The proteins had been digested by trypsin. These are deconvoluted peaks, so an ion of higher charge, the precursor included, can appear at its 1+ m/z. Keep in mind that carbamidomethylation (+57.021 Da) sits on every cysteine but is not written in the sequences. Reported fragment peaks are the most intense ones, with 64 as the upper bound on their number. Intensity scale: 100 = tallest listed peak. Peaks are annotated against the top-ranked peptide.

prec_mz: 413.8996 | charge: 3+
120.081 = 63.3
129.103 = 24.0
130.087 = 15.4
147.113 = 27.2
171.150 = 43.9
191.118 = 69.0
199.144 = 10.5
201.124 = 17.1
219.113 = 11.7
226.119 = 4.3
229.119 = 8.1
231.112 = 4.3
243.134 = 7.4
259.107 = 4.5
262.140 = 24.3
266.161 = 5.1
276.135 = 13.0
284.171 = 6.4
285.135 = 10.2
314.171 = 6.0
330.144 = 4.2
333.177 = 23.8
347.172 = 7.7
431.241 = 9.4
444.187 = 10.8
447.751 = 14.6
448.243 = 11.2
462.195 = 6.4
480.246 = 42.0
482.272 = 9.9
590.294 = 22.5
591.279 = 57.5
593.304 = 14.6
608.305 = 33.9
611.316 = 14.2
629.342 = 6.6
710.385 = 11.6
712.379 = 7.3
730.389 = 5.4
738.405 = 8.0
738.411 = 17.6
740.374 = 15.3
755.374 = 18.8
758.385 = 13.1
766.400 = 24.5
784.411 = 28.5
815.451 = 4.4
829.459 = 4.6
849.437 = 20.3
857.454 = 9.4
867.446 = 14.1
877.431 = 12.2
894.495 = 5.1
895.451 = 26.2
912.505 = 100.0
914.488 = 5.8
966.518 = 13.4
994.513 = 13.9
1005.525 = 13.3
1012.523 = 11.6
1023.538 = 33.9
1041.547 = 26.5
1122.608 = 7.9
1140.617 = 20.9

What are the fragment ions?
912.505 = y(7); 120.081 = immonium F; 171.150 = a(2); 1023.538 = y(8)-H2O; 147.113 = y(1); 1041.547 = y(8); 766.400 = internal PLRDFH; 129.103 = y(1)-H2O; 1140.617 = y(9); 130.087 = y(1)-NH3; 447.751 = y(7)-H2O^2+; 448.243 = y(7)-NH3^2+; 199.144 = b(2); 482.272 = internal PLRD; 431.241 = y(3); 1122.608 = y(9)-H2O; 629.342 = internal PLRDF; 284.171 = y(2); 894.495 = y(7)-H2O; 266.161 = y(2)-H2O; 815.451 = y(6)

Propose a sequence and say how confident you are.
VVEPLRDFHK - confident, 99%

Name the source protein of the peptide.
GMP synthase (glutamine-hydrolyzing) (LOC118271647, A0A9R0D7N3, Spodoptera frugiperda), residues 421 to 430; the same sequence is also encoded elsewhere (other genes: 1).